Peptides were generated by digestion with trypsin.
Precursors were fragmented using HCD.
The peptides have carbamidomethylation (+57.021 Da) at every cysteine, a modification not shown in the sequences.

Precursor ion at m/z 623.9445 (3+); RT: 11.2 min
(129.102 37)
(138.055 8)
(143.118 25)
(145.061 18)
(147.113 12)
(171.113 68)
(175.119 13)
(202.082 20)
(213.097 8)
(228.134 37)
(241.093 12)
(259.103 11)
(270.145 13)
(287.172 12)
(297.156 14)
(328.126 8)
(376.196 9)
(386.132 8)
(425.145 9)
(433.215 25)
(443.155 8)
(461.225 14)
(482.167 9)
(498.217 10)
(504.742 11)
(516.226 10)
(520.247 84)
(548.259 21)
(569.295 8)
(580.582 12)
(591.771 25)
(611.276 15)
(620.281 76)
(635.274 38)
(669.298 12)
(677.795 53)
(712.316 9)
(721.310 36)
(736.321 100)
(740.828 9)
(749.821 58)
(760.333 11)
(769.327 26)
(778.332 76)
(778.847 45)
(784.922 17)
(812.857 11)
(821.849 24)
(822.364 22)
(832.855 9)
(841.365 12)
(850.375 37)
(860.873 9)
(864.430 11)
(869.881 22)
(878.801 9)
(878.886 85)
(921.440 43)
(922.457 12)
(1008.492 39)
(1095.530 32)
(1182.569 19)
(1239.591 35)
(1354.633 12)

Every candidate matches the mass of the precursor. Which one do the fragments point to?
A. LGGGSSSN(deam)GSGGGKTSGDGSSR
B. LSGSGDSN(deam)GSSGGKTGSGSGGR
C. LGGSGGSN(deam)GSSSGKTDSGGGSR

Choice C (LGGSGGSN(deam)GSSSGKTDSGGGSR).

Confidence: secure, 99%
Assigned peaks:
143.118 a2
145.061 internal GS
171.113 b2
175.119 y1
202.082 internal GGS
228.134 b3
259.103 internal GGSG
287.172 internal GKT
297.156 b4-H2O
376.196 y4
433.215 y5
461.225 y10++
504.742 y11++
520.247 y6
548.259 y12++
591.771 y13++
611.276 y14-H2O++
620.281 y14++
635.274 y7
677.795 y15++
721.310 y16++
736.321 y8
749.821 y17++
769.327 y18-H2O++
778.332 y18++
821.849 y19++
921.440 y10